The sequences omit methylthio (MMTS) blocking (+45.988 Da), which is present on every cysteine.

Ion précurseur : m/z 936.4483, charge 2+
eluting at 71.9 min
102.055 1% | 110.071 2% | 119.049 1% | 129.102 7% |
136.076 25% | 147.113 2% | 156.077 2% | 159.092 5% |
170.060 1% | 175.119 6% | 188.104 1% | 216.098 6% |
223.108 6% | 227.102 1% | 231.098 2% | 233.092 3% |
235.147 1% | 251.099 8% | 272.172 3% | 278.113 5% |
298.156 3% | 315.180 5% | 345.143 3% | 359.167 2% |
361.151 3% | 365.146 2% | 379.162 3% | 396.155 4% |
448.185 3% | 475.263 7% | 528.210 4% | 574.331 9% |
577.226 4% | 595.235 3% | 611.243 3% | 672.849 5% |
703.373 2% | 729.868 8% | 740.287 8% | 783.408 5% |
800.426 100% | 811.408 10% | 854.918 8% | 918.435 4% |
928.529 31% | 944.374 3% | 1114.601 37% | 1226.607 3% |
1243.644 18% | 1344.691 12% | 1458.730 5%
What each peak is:
  175.119 y1 +R
  475.263 y4 +VNS
  574.331 y5 +V
  703.373 y6 +E
  800.426 y7 +P
  928.529 y8 +K
  1114.601 y9 +W
  1243.644 y10 +E
  1344.691 y11 +T
  672.849 y11(2+)
  1458.730 y12 +N
  729.868 y12(2+)
  811.408 y13(2+) +Y
  854.918 y14(2+) +S
  528.210 b4
  944.374 b7 +TEW
  359.167 y3-NH3
  1226.607 y10-NH3
  233.092 b2-H2O
  396.155 b3-H2O
  611.243 b5-H2O
  740.287 b6-H2O
  223.108 a2
  188.104 NT-CO internal
  216.098 NT internal
  227.102 PE internal
  231.098 TE internal
  278.113 YN internal
  315.180 WK internal
  345.143 NTE internal
  361.151 YNT-H2O internal
  365.146 SYN internal
  379.162 YNT internal
  102.055 imm E
  136.076 imm Y
  159.092 imm W
Candidate: YSYNTEWKPEVVNSR
Certainty: near certain, 99%
Mods: none; Formula: C84H122N22O27; Precursor mass error: -1.6 ppm; Bond coverage: 12 of 14; Protein: Transmembrane protein 43 (TMEM43, E1BUH7); Neutral mass: 1870.882 Da; Order not fixed by the main ion series: V12-S14

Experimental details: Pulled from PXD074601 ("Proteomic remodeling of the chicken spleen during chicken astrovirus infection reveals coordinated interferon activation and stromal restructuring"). Sample origin: Gallus gallus. Proteins were proteolysed with trypsin. Analysis was carried out on Q Exactive.